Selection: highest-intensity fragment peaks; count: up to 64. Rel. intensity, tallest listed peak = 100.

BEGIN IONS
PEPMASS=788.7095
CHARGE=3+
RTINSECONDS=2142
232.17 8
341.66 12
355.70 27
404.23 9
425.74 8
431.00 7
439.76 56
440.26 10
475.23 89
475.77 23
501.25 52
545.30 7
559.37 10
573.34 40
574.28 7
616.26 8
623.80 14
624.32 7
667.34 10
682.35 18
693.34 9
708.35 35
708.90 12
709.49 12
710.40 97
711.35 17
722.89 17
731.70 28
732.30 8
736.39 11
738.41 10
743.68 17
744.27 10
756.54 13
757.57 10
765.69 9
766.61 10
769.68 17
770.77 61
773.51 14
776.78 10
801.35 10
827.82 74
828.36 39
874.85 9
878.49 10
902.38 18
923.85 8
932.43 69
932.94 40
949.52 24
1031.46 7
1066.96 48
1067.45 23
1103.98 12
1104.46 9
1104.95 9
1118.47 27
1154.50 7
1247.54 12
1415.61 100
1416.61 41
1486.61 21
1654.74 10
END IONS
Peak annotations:
232.17  y2
501.25  y5
616.26  y6
744.27  y7
801.35  y8
902.38  y9
1031.46  y10
1118.47  y11
1247.54  y12
1415.61  y14
708.35  y14^2
1486.61  y15
743.68  y15^2
1654.74  y17
827.82  y17^2
573.34  b3
710.40  b4
355.70  b4^2
404.23  b5^2
878.49  b6
439.76  b6^2
949.52  b7
475.23  b7^2
559.37  b9^2
623.80  b10^2
667.34  b11^2
731.70  b12^2
874.85  b15^2
932.43  b16^2
1066.96  b19^2
693.34  b4-NH3
722.89  b12-H2O^2
773.51  b13-H2O^2
545.30  a3
682.35  a4
574.28  b3 M+1
711.35  b4 M+1
1416.61  y14 M+1
Interpretation: [TMTpro]-GPNHPAAPAESETGQDGPDGR
Reliability: almost certain, 99%
Formula: C91[13C]7H151N29[15N]2O37; Theoretical neutral mass: 2363.1063 Da; Error: +0.2 ppm; Explained intensity: 73%; Taxon: Streptomyces formicae; Observed mass: 2363.107 Da; Order taken from the database: G1-N3, P8-A9, G17-D19, G20-R21

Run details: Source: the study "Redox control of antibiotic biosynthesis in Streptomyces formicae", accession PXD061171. Species of origin: Streptomyces formicae. Sample details: material: whole-cell biomass; medium: SFM agar; time: 5 days growth. Protein cleavage by trypsin. Fragment spectra were generated by CID and measured on Orbitrap Eclipse. Expect fragment mass errors of up to 0.5 m/z.